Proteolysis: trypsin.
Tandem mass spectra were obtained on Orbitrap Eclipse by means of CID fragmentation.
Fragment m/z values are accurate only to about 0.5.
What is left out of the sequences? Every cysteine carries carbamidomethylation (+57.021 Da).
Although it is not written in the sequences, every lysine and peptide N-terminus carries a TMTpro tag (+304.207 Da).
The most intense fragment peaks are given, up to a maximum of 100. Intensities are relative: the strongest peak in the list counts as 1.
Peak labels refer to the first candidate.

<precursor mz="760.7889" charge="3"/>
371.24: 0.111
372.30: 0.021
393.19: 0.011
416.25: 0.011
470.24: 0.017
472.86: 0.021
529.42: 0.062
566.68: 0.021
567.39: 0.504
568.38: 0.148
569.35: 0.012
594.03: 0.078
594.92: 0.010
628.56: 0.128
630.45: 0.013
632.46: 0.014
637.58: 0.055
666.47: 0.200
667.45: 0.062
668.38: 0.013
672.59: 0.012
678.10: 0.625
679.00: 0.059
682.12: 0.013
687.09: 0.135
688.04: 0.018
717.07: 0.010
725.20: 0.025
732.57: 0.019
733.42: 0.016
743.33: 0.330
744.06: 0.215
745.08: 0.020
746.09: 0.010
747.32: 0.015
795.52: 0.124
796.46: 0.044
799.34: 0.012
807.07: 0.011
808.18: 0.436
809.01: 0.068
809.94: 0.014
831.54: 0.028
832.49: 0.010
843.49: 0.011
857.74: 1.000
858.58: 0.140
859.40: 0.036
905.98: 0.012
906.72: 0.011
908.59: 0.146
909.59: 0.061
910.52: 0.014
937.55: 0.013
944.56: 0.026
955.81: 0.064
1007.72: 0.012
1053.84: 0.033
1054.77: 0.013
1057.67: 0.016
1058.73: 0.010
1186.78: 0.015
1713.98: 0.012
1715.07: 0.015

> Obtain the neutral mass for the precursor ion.
Evaluating 3 × (m/z − 1.00728) gives 2279.345 Da.

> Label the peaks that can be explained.
371.24 [y(3)], 567.39 [y(5)], 666.47 [y(6)], 795.52 [y(7)], 908.59 [y(8)], 831.54 [b(5)], 944.56 [b(6)], 472.86 [b(6)++], 529.42 [b(7)++], 594.03 [b(8)++], 637.58 [b(9)++], 687.09 [b(10)++], 743.33 [b(11)++], 808.18 [b(12)++], 1713.98 [b(13)], 857.74 [b(13)++], 955.81 [b(15)++], 1053.84 [b(17)++], 628.56 [b(9)-H2O++], 678.10 [b(10)-H2O++], 372.30 [y(3) isotope], 568.38 [y(5) isotope], 667.45 [y(6) isotope], 796.46 [y(7) isotope], 832.49 [b(5) isotope], 909.59 [y(8) isotope], 1715.07 [b(13) isotope]

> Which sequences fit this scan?
#1 LNEAVLLESVLEVPVPVR, very high

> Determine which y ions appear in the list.
y3, y5, y6, y7 and y8.

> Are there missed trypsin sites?
Zero.